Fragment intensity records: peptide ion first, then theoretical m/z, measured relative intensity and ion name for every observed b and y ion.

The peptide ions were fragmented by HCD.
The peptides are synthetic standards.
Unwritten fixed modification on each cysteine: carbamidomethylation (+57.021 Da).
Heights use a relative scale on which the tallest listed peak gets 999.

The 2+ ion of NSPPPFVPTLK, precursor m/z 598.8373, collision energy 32
-----
147.113 = 70 <y1>
202.082 = 80 <b2>
260.197 = 30 <y2>
299.135 = 80 <b3>
401.247 = 230 <y7++>
449.773 = 999 <y8++>
458.297 = 250 <y4>
498.300 = 899 <y9++>
557.366 = 40 <y5>
704.434 = 40 <y6>
801.487 = 380 <y7>
898.540 = 410 <y8>
995.592 = 140 <y9>
-----

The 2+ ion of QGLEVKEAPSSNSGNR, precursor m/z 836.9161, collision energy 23
-----
428.214 = 182 <b4>
527.282 = 182 <b5>
573.779 = 91 <y11++>
623.313 = 182 <y12++>
784.420 = 182 <b7>
818.375 = 999 <y8>
855.457 = 363 <b8>
889.412 = 454 <y9>
1018.455 = 545 <y10>
1146.550 = 454 <y11>
1245.618 = 182 <y12>
-----

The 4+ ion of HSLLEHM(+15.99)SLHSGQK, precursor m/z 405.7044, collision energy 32
-----
147.113 = 390 <y1>
210.116 = 30 <y4++>
225.098 = 779 <b2>
275.171 = 50 <y2>
278.646 = 210 <y5++>
332.193 = 290 <y3>
335.188 = 100 <y6++>
338.182 = 619 <b3>
347.503 = 30 <y9+++>
359.188 = 649 <b6++>
378.704 = 110 <y7++>
419.225 = 999 <y4>
428.212 = 60 <y11+++>
432.705 = 290 <b7++>
449.215 = 100 <b12+++>
451.266 = 490 <b4>
452.221 = 50 <y8++>
476.221 = 310 <b8++>
491.902 = 30 <b13+++>
520.751 = 120 <y9++>
532.763 = 100 <b9++>
556.284 = 310 <y5>
580.309 = 609 <b5>
585.272 = 40 <y10++>
601.293 = 50 <b10++>
641.814 = 40 <y11++>
669.368 = 40 <y6>
717.368 = 100 <b6>
756.400 = 170 <y7>
903.435 = 40 <y8>
-----

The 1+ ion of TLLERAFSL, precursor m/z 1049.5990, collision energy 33
-----
215.139 = 839 <b2>
219.134 = 70 <y2>
328.223 = 360 <b3>
457.266 = 240 <b4>
593.341 = 909 <y5>
613.367 = 999 <b5>
684.404 = 190 <b6>
722.383 = 130 <y6>
831.472 = 220 <b7>
835.467 = 150 <y7>
918.504 = 300 <b8>
948.551 = 100 <y8>
-----

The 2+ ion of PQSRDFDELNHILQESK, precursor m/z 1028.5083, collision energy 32
-----
147.113 = 80 <y1>
226.119 = 40 <b2>
234.145 = 120 <y2>
363.187 = 120 <y3>
469.252 = 40 <b4>
491.246 = 240 <y4>
584.279 = 120 <b5>
601.775 = 120 <b10++>
604.330 = 519 <y5>
670.305 = 999 <b11++>
717.414 = 160 <y6>
726.847 = 440 <b12++>
783.389 = 360 <b13++>
846.374 = 480 <b7>
847.418 = 360 <b14++>
854.473 = 120 <y7>
911.940 = 360 <b15++>
955.456 = 160 <b16++>
968.516 = 80 <y8>
975.417 = 160 <b8>
1088.501 = 120 <b9>
1202.544 = 559 <b10>
1210.643 = 120 <y10>
1339.603 = 280 <b11>
1452.687 = 240 <b12>
1565.771 = 160 <b13>
-----

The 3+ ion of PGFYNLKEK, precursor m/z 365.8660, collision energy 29
-----
147.113 = 400 <y1>
155.081 = 749 <b2>
202.629 = 20 <y3++>
259.171 = 110 <y4++>
276.155 = 539 <y2>
302.150 = 939 <b3>
316.192 = 30 <y5++>
397.724 = 350 <y6++>
404.250 = 859 <y3>
465.213 = 330 <b4>
471.258 = 250 <y7++>
475.243 = 20 <b8++>
499.769 = 350 <y8++>
517.334 = 819 <y4>
579.256 = 240 <b5>
631.377 = 739 <y5>
692.340 = 80 <b6>
794.441 = 999 <y6>
-----

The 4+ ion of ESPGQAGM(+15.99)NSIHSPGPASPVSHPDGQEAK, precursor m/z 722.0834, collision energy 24
-----
147.113 = 27 <y1>
217.082 = 120 <b2>
218.150 = 133 <y2>
371.156 = 13 <b4>
372.680 = 27 <y7++>
484.725 = 27 <y9++>
499.215 = 40 <b5>
525.258 = 120 <y16+++>
532.273 = 40 <y5>
554.269 = 53 <y17+++>
570.252 = 53 <b6>
582.786 = 67 <y11++>
599.955 = 120 <y18+++>
626.302 = 53 <y12++>
637.650 = 27 <y19+++>
656.783 = 27 <b13++>
666.661 = 27 <y20+++>
704.675 = 80 <y21+++>
710.347 = 93 <y14++>
738.857 = 40 <y15++>
744.352 = 226 <y7>
753.687 = 80 <y22+++>
772.694 = 759 <y23+++>
787.384 = 599 <y16++>
796.373 = 999 <y24+++>
830.900 = 186 <y17++>
839.059 = 133 <y25+++>
847.047 = 27 <b26+++>
858.066 = 266 <y26+++>
881.411 = 27 <y8>
890.417 = 546 <y27+++>
899.429 = 67 <y18++>
968.443 = 27 <y9>
1164.564 = 40 <y11>
-----

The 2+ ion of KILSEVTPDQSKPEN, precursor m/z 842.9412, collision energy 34
-----
133.061 = 30 <y1>
242.186 = 110 <b2>
262.103 = 70 <y2>
355.270 = 150 <b3>
359.156 = 999 <y3>
442.302 = 60 <b4>
457.714 = 10 <y8++>
487.251 = 160 <y4>
571.345 = 130 <b5>
574.283 = 100 <y5>
670.413 = 190 <b6>
702.342 = 70 <y6>
712.393 = 30 <b13++>
771.461 = 280 <b7>
776.914 = 20 <b14++>
817.369 = 30 <y7>
914.421 = 360 <y8>
983.541 = 90 <b9>
1015.469 = 200 <y9>
1111.599 = 50 <b10>
1114.537 = 90 <y10>
1198.631 = 50 <b11>
1243.580 = 30 <y11>
1326.726 = 70 <b12>
1330.612 = 90 <y12>
1443.696 = 40 <y13>
-----

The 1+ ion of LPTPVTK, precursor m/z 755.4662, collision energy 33
-----
147.113 = 30 <y1>
211.144 = 120 <b2>
248.160 = 380 <y2>
312.192 = 120 <b3>
347.229 = 50 <y3>
409.245 = 30 <b4>
444.282 = 999 <y4>
508.313 = 100 <b5>
545.329 = 100 <y5>
609.361 = 50 <b6>
642.382 = 180 <y6>
-----

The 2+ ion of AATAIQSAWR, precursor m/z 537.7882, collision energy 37
-----
143.081 = 270 <b2>
175.119 = 260 <y1>
244.129 = 290 <b3>
315.166 = 180 <b4>
324.167 = 20 <y5++>
361.198 = 120 <y2>
380.709 = 20 <y6++>
428.250 = 10 <b5>
432.235 = 130 <y3>
519.267 = 609 <y4>
647.326 = 999 <y5>
760.410 = 649 <y6>
831.447 = 370 <y7>
932.495 = 200 <y8>
1003.532 = 10 <y9>
-----

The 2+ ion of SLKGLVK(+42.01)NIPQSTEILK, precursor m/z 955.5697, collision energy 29
-----
147.113 = 40 <y1>
260.197 = 160 <y2>
373.281 = 50 <y3>
386.240 = 160 <b4>
499.324 = 170 <b5>
502.324 = 40 <y4>
598.392 = 180 <b6>
690.403 = 30 <y6>
768.498 = 60 <b7>
769.433 = 40 <b14++>
825.975 = 40 <b15++>
855.512 = 370 <y15++>
882.541 = 150 <b8>
915.515 = 999 <y8>
995.625 = 400 <b9>
1142.642 = 230 <y10>
1312.747 = 350 <y11>
1411.816 = 210 <y12>
1581.921 = 180 <y14>
-----

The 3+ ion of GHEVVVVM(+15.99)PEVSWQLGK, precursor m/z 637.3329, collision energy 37
-----
147.113 = 180 <y1>
195.088 = 280 <b2>
204.134 = 210 <y2>
311.171 = 30 <b6++>
317.218 = 320 <y3>
324.130 = 370 <b3>
360.706 = 40 <b7++>
423.199 = 470 <b4>
434.223 = 10 <b8++>
445.277 = 170 <y4>
522.267 = 789 <b5>
621.336 = 999 <b6>
631.356 = 100 <y5>
718.388 = 200 <y6>
720.404 = 390 <b7>
817.457 = 160 <y7>
867.439 = 70 <b8>
946.499 = 50 <y8>
1043.552 = 250 <y9>
-----

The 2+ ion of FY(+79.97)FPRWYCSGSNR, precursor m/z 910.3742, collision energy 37
-----
175.119 = 569 <y1>
376.194 = 70 <y3>
391.105 = 999 <b2>
520.247 = 180 <y5>
538.174 = 260 <b3>
641.791 = 490 <y10++>
680.278 = 280 <y6>
715.325 = 180 <y11++>
791.328 = 270 <b5>
843.341 = 320 <y7>
977.407 = 170 <b6>
1029.421 = 599 <y8>
1140.470 = 150 <b7>
-----